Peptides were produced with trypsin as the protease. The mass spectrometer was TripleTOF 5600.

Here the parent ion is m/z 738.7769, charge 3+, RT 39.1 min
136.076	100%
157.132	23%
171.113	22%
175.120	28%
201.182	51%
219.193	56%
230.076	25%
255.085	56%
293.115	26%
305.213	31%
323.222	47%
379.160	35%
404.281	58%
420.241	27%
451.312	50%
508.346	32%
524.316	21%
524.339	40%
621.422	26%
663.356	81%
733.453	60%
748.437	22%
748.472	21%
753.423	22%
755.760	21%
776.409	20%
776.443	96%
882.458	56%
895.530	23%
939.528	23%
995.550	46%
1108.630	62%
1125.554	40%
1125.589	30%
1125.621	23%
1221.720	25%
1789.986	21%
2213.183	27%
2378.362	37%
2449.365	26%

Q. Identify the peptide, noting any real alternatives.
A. [iTRAQ8plex]-DVPHEILLIFPGQK[iTRAQ8plex] (confidence 99%)

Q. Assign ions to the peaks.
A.
y4: 733.453
b1: 420.241
b4: 753.423
b5: 882.458
b6: 995.550
b7: 1108.630
b8: 1221.720
whole tag: 305.213

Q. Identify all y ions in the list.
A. y4.

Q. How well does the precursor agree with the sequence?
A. The m/z calculates to 738.7751, so the error is +2.5 ppm.

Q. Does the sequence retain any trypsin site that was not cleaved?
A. There are none.